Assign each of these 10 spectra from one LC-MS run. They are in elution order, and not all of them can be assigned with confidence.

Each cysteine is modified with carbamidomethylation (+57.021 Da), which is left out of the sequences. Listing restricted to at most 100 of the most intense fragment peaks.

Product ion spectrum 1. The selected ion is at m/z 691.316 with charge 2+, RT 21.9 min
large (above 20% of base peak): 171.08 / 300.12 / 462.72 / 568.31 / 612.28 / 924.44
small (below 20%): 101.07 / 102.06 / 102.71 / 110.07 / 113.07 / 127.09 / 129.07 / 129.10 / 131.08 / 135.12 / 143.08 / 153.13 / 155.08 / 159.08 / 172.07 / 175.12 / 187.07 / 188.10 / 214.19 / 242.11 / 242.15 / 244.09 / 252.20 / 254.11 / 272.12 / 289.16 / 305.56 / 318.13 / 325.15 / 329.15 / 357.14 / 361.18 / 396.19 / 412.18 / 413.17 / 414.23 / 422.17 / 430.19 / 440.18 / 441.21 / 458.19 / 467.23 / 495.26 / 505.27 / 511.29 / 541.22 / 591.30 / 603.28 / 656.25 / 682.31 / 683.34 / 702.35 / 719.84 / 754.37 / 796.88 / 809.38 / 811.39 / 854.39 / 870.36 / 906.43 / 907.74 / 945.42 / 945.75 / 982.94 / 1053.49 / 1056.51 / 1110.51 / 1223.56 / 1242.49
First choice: GTP(ox)GEP(ox)GADGPP(ox)GPK
Probability correct: 0.60
Not ruled out: GTP(ox)GEP(ox)GADGPPGP(ox)K, 0.15
The doubt is over which residue is modified.
Ions assigned, taking the likeliest candidate:
924.44	y10
300.12	P(ox)GE internal
612.28	y13^2
171.08	P(ox)G internal
568.31	y6
462.72	y10^2
440.18	b5-H2O
272.12	b3
143.08	P(ox)G-CO internal
683.34	y7
811.39	y9
131.08	a2
511.29	y5
127.09	GP-CO internal
603.28	y13-H2O^2
682.31	prec-H2O^2
1110.51	y12
1223.56	y13
357.14	GEP(ox)G internal
155.08	GP internal
159.08	b2
414.23	y4
458.19	b5
906.43	y10-H2O
187.07	GE internal
1053.49	y11
254.11	b3-H2O
754.37	y8
242.11	P(ox)GA internal
101.07	GA-CO internal
413.17	P(ox)GEP(ox) internal
430.19	a5
102.06	Imm-E
541.22	P(ox)GEP(ox)GA internal
325.15	GPP(ox)G internal
244.09	GAD internal
329.15	b4
129.10	y1-H2O
129.07	GA internal

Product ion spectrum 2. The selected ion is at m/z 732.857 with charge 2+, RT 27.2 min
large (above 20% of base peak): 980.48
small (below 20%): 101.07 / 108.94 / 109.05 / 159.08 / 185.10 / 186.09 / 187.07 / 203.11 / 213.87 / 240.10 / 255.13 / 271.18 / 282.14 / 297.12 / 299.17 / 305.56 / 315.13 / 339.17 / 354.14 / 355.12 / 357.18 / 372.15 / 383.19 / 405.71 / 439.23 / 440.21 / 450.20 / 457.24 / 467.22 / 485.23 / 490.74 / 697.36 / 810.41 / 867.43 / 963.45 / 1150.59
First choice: GEQGIP(ox)GP(ox)P(ox)GPTGPR
Probability correct: 0.55
Not ruled out: GEQGIP(ox)GPP(ox)GP(ox)TGPR, 0.10; GEQGIP(ox)GPP(ox)GPTGP(ox)R, 0.05
The doubt is over which residue is modified.
Ions assigned, taking the likeliest candidate:
980.48	y10
372.15	b4
187.07	b2
457.24	a5
490.74	y10^2
315.13	b3
405.71	y8^2
485.23	b5
186.09	QG internal
299.17	QGI internal
810.41	y8
467.22	b5-H2O
101.07	Imm-Q
1150.59	y12
297.12	b3-H2O
867.43	y9
354.14	b4-H2O
355.12	b4-NH3
963.45	y10-NH3
697.36	y7
159.08	a2

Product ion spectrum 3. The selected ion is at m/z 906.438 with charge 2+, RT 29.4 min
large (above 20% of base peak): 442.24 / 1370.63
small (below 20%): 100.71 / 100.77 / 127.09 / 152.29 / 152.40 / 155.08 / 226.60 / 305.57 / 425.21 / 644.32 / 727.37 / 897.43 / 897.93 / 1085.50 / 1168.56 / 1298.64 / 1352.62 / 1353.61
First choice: GPP(ox)GYRGPTGELGDP(ox)GPR
Probability correct: 0.35
Not ruled out: none
Ions assigned:
442.24	y4
1370.63	b14
897.93	prec-NH3^2
425.21	y4-NH3
897.43	prec-H2O^2
1353.61	b14-NH3
644.32	b6
1168.56	y12
1085.50	b11
127.09	a2
727.37	y7
1352.62	b14-H2O
155.08	b2

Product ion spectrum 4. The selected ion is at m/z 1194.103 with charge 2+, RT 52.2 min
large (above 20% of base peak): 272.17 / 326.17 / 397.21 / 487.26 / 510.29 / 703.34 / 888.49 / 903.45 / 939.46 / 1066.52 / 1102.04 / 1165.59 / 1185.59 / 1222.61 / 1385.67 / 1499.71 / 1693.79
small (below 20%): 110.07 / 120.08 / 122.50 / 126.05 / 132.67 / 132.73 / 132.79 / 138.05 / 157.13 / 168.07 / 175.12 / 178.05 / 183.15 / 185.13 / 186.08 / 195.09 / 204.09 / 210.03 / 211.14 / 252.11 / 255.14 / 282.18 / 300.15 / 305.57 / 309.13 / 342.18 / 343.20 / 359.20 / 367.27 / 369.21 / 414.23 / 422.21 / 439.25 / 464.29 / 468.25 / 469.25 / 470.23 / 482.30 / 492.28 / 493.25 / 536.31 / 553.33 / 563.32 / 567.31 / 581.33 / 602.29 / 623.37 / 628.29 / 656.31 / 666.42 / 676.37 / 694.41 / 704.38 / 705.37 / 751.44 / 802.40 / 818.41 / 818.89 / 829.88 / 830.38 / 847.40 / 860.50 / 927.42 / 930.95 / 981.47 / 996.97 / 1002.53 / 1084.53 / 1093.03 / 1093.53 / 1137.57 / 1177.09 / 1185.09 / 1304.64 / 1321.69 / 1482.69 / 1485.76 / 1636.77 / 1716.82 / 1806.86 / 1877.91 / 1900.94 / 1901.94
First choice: LAPLDALGHNYGVYTVTDQSPR
Probability correct: 0.99
Not ruled out: none
Formula: C106H163N29O34 | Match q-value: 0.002 | Protein's organism: Mus musculus
Ions assigned:
487.26	y4
1102.04	y20^2
326.17	PLD internal
1066.52	y9
1499.71	y13
397.21	APLD internal
1693.79	y15
1385.67	y12
703.34	y6
1185.59	prec-NH3^2
903.45	y8
272.17	y2
510.29	b5
1165.59	b11
939.46	y17^2
888.49	b9
1636.77	y14
581.33	b6
1093.53	y20-NH3^2
1002.53	b10
359.20	y3
602.29	y5
183.15	PL-CO internal
860.50	a9
802.40	y7
818.89	y14^2
255.14	y2-NH3
1093.03	y20-H2O^2
1185.09	prec-H2O^2
492.28	b5-H2O
110.07	Imm-H
282.18	b3
482.30	a5
211.14	PL internal
996.97	y18^2
1321.69	b13
175.12	y1
847.40	y15^2
553.33	a6
469.25	y4-H2O
1806.86	y16
694.41	b7
1901.94	b18 isotope
252.11	HN internal
470.23	y4-NH3
195.09	GH internal
751.44	b8
309.13	GHN internal
300.15	LDA internal
1482.69	y13-NH3
930.95	y17-NH3^2
1900.94	b18
666.42	a7
563.32	b6-H2O
185.13	b2
1877.91	y17
567.31	PLDALG internal
342.18	y3-NH3
422.21	LGHN internal
157.13	a2

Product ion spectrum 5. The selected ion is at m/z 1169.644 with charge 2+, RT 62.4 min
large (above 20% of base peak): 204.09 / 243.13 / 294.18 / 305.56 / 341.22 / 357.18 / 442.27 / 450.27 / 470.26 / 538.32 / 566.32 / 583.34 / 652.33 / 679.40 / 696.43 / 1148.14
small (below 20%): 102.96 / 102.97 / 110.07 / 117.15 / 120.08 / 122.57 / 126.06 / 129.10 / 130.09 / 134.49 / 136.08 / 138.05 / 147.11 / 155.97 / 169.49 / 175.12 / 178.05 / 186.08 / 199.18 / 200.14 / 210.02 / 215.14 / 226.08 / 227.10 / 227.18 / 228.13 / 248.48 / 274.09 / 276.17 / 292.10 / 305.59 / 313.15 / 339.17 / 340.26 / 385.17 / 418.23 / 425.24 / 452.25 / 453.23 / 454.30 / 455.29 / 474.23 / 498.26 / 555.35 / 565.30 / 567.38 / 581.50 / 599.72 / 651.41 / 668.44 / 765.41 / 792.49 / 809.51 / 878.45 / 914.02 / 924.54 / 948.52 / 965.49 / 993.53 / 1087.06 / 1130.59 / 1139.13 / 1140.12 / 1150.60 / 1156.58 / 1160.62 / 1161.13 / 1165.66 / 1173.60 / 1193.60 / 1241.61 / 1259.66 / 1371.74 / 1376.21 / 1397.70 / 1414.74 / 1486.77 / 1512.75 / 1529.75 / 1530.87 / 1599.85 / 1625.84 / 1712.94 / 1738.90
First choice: LENLLLLDLQHNR(cit)LSDGVFK
Probability correct: 0.70
Not ruled out: LENLLLLDLQHN(deam)RLSDGVFK, 0.25
The doubt is over which residue is modified.
Protein's organism: Mus musculus
Ions assigned, taking the likeliest candidate:
357.18	b3
470.26	b4
450.27	y4
294.18	y2
583.34	b5
442.27	a4
652.33	y6
566.32	b5-NH3
243.13	b2
696.43	b6
341.22	NLL internal
679.40	b6-NH3
555.35	a5
227.18	LL internal
765.41	y7
129.10	y1-H2O
453.23	b4-NH3
1161.13	prec-NH3^2
454.30	NLLL internal
215.14	a2
200.14	NL-CO internal
147.11	y1
120.08	Imm-F
792.49	b7-NH3
339.17	b3-H2O
1397.70	y12-NH3
228.13	NL internal
1512.75	y13-NH3
130.09	y1-NH3
1156.58	y10-NH3
1738.90	y15-NH3
565.30	y5
924.54	b8
1173.60	y10
110.07	Imm-H
1414.74	y12
276.17	y2-H2O
340.26	LLL internal
809.51	b7
452.25	b4-H2O
668.44	a6
199.18	LL-CO internal
455.29	LLLD internal

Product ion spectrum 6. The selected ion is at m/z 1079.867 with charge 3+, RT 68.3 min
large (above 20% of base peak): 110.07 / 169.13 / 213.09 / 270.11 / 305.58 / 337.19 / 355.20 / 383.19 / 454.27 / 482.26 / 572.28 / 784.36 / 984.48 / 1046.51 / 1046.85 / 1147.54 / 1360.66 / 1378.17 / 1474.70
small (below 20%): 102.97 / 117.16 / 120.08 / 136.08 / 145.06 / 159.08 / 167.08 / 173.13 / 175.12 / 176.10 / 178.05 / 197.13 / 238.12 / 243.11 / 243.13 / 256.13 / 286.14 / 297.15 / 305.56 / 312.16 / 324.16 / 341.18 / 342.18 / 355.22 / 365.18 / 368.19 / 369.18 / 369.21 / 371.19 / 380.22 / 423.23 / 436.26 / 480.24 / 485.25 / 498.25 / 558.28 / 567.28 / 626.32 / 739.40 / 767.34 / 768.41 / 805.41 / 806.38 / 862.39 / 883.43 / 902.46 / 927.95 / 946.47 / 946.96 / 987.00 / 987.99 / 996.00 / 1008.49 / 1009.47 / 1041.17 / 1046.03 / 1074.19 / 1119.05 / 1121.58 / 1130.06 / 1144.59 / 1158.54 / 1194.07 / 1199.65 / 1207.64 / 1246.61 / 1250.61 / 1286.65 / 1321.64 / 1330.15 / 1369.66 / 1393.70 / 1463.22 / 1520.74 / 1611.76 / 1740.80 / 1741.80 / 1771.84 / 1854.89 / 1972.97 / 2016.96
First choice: VPDGLPSALEQLYLEHNNVYTVPDSYFR selected as M+1
Probability correct: 0.90
Not ruled out: none
Formula: C148H218N36O46 | Protein's organism: Mus musculus
Ions assigned:
784.36	y6
454.27	a5
383.19	PDGL internal
355.20	GLPS internal
572.28	y4
1147.54	y9
1378.17	y23^2
1046.85	y27^3 isotope
482.26	b5
270.11	PDG internal
169.13	a2
110.07	Imm-H
984.48	y8
213.09	PD internal
1360.66	y11
1474.70	y12
1046.51	y27^3
1369.66	y23-NH3^2
1246.61	y10
883.43	y7
312.16	b3
136.08	Imm-Y
806.38	y13^2
369.18	b4
1611.76	y13
197.13	b2
996.00	b18^2
175.12	y1
498.25	PSALE internal
626.32	PSALEQ internal
369.21	LPSA internal
256.13	PSA internal
120.08	Imm-F
341.18	a4
1250.61	y20^2
1520.74	y26^2
2016.96	y16
1463.22	y25^2
1741.80	y14 isotope
1972.97	b18-H2O
485.25	y3
238.12	PSA-H2O internal
1194.07	y19^2
286.14	DGL internal
243.13	LE internal
862.39	y14-NH3^2
480.24	PDGLP internal
567.28	PDGLPS internal
371.19	LEQ internal
1740.80	y14
767.34	y6-NH3
159.08	SA internal
987.00	b18-H2O^2

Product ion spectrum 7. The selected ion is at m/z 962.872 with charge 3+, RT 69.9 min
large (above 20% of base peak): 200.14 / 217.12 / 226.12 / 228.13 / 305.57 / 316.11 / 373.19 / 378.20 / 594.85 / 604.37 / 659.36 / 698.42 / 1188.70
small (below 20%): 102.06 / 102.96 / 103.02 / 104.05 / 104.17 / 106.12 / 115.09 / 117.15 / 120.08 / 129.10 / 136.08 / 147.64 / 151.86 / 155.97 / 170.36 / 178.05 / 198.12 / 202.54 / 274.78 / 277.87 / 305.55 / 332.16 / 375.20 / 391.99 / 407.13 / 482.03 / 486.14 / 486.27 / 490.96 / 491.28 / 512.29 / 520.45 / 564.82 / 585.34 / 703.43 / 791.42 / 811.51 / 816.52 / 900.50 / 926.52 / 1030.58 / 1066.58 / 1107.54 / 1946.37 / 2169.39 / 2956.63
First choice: NIFQRPLGSRIEEGVPQFLVLISSGK selected as M+2
Probability correct: 0.90
Not ruled out: none
Formula: C131H214N36O37 | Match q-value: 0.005 | Protein's organism: Mus musculus
Ions assigned:
1188.70	y11
200.14	a2
594.85	y11^2
226.12	PQ internal
378.20	y4
604.37	y6
228.13	b2
698.42	PQFLVL internal
659.36	b5
316.11	EEG internal
373.19	PQF internal
491.28	y5
703.43	y7
486.27	SRIE internal
585.34	PQFLV internal
926.52	b8
120.08	Imm-F
816.52	y8
129.10	y1-H2O
375.20	b3
198.12	PQ-CO internal
102.06	Imm-E

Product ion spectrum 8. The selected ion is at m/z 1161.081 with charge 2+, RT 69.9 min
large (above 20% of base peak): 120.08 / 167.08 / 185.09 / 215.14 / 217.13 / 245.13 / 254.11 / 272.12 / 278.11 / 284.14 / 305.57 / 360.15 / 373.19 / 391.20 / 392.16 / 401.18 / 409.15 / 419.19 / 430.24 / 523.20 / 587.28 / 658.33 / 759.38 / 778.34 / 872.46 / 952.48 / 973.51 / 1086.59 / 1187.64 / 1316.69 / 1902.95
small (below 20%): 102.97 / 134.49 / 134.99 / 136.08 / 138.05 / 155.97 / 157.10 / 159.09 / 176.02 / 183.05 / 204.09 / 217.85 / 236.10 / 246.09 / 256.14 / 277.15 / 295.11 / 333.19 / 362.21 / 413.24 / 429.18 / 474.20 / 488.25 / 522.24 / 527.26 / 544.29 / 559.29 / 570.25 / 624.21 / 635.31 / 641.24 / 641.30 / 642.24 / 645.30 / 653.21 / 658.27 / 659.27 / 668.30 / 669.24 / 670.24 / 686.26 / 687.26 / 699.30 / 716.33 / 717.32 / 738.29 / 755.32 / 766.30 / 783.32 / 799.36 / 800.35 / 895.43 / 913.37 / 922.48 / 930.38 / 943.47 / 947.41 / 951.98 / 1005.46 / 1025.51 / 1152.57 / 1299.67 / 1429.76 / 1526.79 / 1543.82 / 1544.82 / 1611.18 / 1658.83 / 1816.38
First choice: PSSFPFDNLETLTLTNNPWK
Probability correct: 0.99
Not ruled out: none
Formula: C107H157N25O33 | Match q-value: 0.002 | Protein's organism: Mus musculus
Ions assigned:
254.11	b3-H2O
430.24	y3
391.20	a4
272.12	b3
973.51	y8
360.15	PFD internal
401.18	b4-H2O
759.38	y6
1187.64	y10
185.09	b2
284.14	PW internal
1316.69	y11
215.14	TL internal
217.13	FP-CO internal
120.08	Imm-F
245.13	FP internal
872.46	y7
1902.95	y16
1086.59	y9
419.19	b4
952.48	y16^2 isotope
587.28	PFDNL internal
658.33	y5
167.08	b2-H2O
778.34	b7
256.14	PW-CO internal
951.98	y16^2
1152.57	prec-NH3^2
544.29	y4
157.10	a2
474.20	PFDN internal
1025.51	y17^2
1544.82	y13 isotope
159.09	Imm-W
716.33	PFDNLE internal
333.19	y2
1658.83	y14
1429.76	y12
943.47	y16-NH3^2
717.32	PFDNLE internal isotope
1543.82	y13
645.30	b6-H2O
1005.46	b9
1526.79	y13-NH3
641.30	y5-NH3
1299.67	y11-NH3
527.26	y4-NH3

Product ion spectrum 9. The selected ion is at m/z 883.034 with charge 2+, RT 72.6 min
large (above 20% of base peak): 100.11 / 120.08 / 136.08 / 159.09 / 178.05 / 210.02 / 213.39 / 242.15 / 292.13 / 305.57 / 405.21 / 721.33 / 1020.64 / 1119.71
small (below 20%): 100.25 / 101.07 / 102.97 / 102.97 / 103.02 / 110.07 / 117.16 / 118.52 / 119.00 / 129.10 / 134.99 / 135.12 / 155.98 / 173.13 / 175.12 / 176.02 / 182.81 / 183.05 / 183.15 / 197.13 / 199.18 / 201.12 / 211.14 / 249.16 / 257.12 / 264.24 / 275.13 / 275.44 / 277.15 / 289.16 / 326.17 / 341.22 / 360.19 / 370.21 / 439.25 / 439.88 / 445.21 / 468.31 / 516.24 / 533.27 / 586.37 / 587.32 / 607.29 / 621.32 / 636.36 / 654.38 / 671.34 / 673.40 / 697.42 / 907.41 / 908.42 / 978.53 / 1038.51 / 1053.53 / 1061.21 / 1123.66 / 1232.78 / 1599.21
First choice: GALQYLVPILTQTLTK(+6)
Probability correct: 0.90
Not ruled out: none
Formula: C76[13C]6H139N19O23 | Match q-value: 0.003 | Protein's organism: Mus musculus
Ions assigned:
1020.64	y9
242.15	b3
136.08	Imm-Y
1119.71	y10
405.21	LQY internal
516.24	b5-NH3
697.42	y6
1232.78	y11
101.07	a2
533.27	b5
654.38	PILTQT internal
468.31	y4
370.21	b4
135.12	y1-H2O

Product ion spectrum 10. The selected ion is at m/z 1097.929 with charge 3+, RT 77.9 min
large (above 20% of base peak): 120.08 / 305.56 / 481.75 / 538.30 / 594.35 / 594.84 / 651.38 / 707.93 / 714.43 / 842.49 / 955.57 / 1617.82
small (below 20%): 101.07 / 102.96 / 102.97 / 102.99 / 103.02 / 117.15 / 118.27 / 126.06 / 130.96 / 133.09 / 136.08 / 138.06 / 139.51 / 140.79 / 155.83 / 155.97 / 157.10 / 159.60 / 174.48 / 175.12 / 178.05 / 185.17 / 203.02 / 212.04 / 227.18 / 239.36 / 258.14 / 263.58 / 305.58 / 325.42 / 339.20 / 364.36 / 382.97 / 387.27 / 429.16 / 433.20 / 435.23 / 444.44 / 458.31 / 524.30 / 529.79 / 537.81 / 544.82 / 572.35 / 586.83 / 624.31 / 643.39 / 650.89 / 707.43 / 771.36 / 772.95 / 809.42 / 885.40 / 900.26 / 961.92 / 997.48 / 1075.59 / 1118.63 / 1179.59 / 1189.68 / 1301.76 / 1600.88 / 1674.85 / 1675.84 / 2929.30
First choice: TREHVPQ(deam)LLLLLMAGPSEDAYLQAANALVR selected as M+1
Probability correct: 0.90
Not ruled out: none
Formula: C146H240N40O44S | Protein's organism: Mus musculus
Ions assigned:
594.84	b10^2
538.30	b9^2
651.38	b11^2
955.57	y9
842.49	y8
707.93	b12^2
1617.82	y15
481.75	b8^2
714.43	y7
643.39	y6
175.12	y1
1675.84	y16 isotope
136.08	Imm-Y
1118.63	y10
101.07	Imm-Q
1674.85	y16
1189.68	y11
1075.59	b9
809.42	y15^2
1301.76	b11
572.35	y5
429.16	PSED internal
387.27	y3
529.79	b9-NH3^2
227.18	LL internal
458.31	y4
586.83	y11-NH3^2

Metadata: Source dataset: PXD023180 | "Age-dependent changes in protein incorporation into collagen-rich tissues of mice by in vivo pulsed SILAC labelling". Source species: Mus musculus. Male mice were fed a heavy-lysine SILAC diet for 3-week pulses at different ages (weaning to 7 weeks, with or without a 3-week light chase; 12–15 weeks; 42–45 weeks). The study measured new protein incorporation into cartilage, bone, skin and plasma to follow proteome turnover during skeletal growth and ageing. Recorded for this sample: treatment: pulsed SILAC heavy lysine diet. Cleavage enzyme: trypsin. Fragmentation by HCD.